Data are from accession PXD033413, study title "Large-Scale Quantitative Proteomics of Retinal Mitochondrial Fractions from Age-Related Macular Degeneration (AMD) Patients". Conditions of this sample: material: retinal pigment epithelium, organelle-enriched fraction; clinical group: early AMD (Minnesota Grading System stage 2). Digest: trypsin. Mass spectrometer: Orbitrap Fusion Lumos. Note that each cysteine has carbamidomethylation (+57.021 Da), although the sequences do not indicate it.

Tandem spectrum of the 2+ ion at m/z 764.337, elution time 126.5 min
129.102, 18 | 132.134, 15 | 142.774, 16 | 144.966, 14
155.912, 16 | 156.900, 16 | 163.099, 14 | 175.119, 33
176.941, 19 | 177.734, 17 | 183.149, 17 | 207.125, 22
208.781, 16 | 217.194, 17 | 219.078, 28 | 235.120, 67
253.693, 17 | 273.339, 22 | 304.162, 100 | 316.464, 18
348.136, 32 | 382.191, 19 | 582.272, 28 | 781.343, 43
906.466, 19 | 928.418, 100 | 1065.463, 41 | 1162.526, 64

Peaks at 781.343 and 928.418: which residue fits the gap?
A difference of 147.075 is observed; it matches phenylalanine (F), residue mass 147.068.

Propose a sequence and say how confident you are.
MSFPHFYQADER
Match probability: 0.99
Other contenders: none

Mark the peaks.
m/z 175.119: y1
m/z 304.162: y2
m/z 781.343: y6
m/z 928.418: y7
m/z 1065.463: y8
m/z 1162.526: y9
m/z 219.078: b2
m/z 348.136: b3-H2O
m/z 207.125: int PH-CO
m/z 235.120: int PH